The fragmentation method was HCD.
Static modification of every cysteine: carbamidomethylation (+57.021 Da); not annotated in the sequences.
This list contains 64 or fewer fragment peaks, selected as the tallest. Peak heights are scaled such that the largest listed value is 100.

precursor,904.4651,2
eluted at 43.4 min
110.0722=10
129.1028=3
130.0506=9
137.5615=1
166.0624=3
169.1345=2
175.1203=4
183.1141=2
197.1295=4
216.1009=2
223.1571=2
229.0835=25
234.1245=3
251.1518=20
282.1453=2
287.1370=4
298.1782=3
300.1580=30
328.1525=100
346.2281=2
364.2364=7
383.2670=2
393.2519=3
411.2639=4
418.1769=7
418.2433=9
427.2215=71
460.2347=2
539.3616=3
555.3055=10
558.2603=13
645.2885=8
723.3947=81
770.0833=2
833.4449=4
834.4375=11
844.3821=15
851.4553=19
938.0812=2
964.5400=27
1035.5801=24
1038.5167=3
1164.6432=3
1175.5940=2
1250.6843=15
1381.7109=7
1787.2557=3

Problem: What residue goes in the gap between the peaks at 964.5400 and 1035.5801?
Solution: The distance between the peaks is 71.0401, which fits the residue mass of alanine (A), 71.0371.

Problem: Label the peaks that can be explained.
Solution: imm. H (110.0722), y1 (175.1203), internal SQ (216.1009), b2 (229.0835), internal SQA (287.1370), a3 (300.1580), b3 (328.1525), internal MSQA (418.1769), y4 (418.2433), b4 (427.2215), y5 (555.3055), b5 (558.2603), y7 (723.3947), y8-H2O (833.4449), y8 (851.4553), y9 (964.5400), y10 (1035.5801), y13 (1381.7109)

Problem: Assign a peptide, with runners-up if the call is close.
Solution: [Acetyl]-GEVVMSQAIQPAHATAR (99%)